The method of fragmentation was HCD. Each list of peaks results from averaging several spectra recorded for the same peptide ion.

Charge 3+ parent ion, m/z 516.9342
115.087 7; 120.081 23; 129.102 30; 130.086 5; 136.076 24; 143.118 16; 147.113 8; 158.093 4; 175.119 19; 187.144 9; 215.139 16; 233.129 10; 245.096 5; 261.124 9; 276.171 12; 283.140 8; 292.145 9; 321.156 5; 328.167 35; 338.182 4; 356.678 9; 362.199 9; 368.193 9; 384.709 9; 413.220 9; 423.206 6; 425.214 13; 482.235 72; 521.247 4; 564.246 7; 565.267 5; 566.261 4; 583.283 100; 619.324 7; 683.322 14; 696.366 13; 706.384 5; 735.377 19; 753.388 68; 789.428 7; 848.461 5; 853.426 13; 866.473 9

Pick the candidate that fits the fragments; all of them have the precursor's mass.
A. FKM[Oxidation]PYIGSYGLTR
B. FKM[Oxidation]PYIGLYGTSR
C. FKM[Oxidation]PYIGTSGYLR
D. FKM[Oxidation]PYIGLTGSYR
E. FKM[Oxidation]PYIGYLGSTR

D, that is, FKM[Oxidation]PYIGLTGSYR. Matched fragment ions of the b and y series: 8 for A, 10 for B, 9 for C, 13 for D and 8 for E.

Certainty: 99%
Annotated peaks: y1 = 175.12 | y2 = 338.18 | y3 = 425.21 | y4 = 482.24 | y5 = 583.28 | y5^2+ = 292.15 | y6 = 696.37 | y7 = 753.39 | y8 = 866.47 | b2 = 276.17 | b3 = 423.21 | b5 = 683.32 | b7 = 853.43 | y1-NH3 = 158.09 | y2-NH3 = 321.16 | y5-NH3 = 566.26 | y5-H2O^2+ = 283.14 | y7-H2O = 735.38 | y7-H2O^2+ = 368.19 | y8-H2O = 848.46 | b5-CH4SO = 619.32 | b7-CH4SO = 789.43 | int LT-CO = 187.14 | int LT = 215.14 | int PY-CO = 233.13 | int M[Oxidation]P = 245.10 | int PY = 261.12 | int M[Oxidation]PYI = 521.25 | imm. F = 120.08 | imm. Y = 136.08